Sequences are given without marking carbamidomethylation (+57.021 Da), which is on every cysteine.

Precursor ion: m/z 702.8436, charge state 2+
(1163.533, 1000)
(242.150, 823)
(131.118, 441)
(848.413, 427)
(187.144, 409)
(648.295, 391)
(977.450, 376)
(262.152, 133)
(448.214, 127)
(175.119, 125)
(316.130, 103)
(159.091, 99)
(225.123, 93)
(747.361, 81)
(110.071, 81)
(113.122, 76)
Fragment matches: 175.119 y1 +R, 262.152 y2 +S, 448.214 y4 +GE, 648.295 y6 +AE, 747.361 y7 +V, 848.413 y8 +T, 977.450 y9 +E, 1163.533 y10 +W, 242.150 b2 +IQ, 225.123 b2-NH3, 316.130 internal-WE, 159.091 Imm-W
Likeliest peptide: IQWETVAEGESR
Estimated confidence: near certain, 99%
Close rivals: nothing close
PTMs: none | Calculated monoisotopic mass: 1403.6681 Da | Mass error: +3.2 ppm | Share of listed intensity explained: 79% | Backbone bonds with an ion: 8 of 11 | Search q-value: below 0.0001 | Neutral mass: 1403.673 Da

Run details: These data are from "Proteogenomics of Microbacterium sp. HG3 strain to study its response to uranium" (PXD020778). organism=Microbacterium sp. Sample details: strain: HG3. Enzyme used for proteolysis: trypsin. The measurements were made on Q Exactive HF.